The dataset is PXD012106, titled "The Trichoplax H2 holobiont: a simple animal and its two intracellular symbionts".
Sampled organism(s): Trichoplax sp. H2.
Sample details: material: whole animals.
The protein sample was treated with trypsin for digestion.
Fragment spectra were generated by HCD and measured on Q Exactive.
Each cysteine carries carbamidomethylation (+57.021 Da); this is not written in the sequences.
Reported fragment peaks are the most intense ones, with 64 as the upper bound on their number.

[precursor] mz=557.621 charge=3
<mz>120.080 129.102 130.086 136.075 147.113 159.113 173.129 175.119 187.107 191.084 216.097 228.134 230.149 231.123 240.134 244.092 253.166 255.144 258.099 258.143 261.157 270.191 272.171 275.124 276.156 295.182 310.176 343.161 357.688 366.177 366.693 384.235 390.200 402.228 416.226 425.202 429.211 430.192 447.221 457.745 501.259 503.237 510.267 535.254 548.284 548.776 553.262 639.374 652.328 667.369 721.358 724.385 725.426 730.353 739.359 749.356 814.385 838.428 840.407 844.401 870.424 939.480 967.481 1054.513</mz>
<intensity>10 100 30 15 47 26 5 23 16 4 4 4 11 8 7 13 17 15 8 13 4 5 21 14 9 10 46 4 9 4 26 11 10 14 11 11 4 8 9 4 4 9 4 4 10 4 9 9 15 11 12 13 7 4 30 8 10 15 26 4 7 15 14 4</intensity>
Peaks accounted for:
y1 147.113
y2 310.176
y3 425.202
y4 553.262
y5 652.328
y6 739.359
y7 840.407
y8 939.480
y9 1054.513
y12^2 721.358
b2 230.149
b6^2 366.693
b7^2 416.226
b9^2 510.267
y1-H2O 129.102
y1-NH3 130.086
y4-H2O 535.254
b6-H2O^2 357.688
b8-H2O^2 457.745
b9-H2O^2 501.259
internal VQD 343.161
internal HLD 366.177
internal SVQD 430.192
internal HHLD 503.237
Y immonium 136.075
Putative peptide: TKHHLDVTSVQDYK (secure, 99%)
Modified residues: none; Calculated mass: 1669.8424 Da; Explained intensity: 54%; Bond coverage: 10 of 13; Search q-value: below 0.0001; Precursor neutral mass: 1669.841 Da; Stretches of unproven order: T1-K2, H3-L5
Another precursor seems to contribute: IRNPWGNEK (2+, m/z 557.29): b2 270.191, y2 276.156, b3 384.235, y3 390.200, y4 447.221, b5 667.369, b6 724.385, y6 730.353, b7 838.428, b8 967.481